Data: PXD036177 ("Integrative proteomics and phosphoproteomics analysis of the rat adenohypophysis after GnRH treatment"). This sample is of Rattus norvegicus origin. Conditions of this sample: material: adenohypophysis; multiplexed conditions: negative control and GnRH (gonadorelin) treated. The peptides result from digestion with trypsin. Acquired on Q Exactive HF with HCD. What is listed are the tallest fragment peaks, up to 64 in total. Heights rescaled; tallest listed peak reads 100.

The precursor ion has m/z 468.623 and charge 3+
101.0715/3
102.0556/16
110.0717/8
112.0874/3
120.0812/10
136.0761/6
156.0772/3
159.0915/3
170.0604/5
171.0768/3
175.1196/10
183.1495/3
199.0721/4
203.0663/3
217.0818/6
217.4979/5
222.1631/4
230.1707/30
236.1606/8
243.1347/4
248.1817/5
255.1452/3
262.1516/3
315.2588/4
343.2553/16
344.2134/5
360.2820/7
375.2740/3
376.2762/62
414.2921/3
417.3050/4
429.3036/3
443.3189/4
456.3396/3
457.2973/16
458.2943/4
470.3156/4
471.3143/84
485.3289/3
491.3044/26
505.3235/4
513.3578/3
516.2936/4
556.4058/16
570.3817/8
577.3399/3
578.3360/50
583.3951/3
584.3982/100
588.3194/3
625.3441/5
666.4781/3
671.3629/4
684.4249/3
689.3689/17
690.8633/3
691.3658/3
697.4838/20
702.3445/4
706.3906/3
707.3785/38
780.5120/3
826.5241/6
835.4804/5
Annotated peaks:
m/z 584.40: b3
m/z 471.31: b2
m/z 376.28: y1
m/z 578.34: y3
m/z 707.38: y4
m/z 230.17: tag ion
m/z 491.30: y2
m/z 697.48: b4
m/z 689.37: y4-H2O
m/z 102.06: immonium E
m/z 343.26: b1
m/z 556.41: a3
m/z 826.52: b5
m/z 217.08: internal-ES
m/z 315.26: a1
m/z 243.13: internal-LE
m/z 199.07: internal-ES-H2O
m/z 443.32: a2
m/z 203.07: internal-SD
m/z 101.07: immonium Q
First choice: [TMT6plex]-LQLLESDK[TMT6plex], probability 0.99
Theoretical neutral mass: 1402.8437 Da
Share of listed intensity explained: 72%
Cleavages seen: 7 of 7
Order taken from the database: none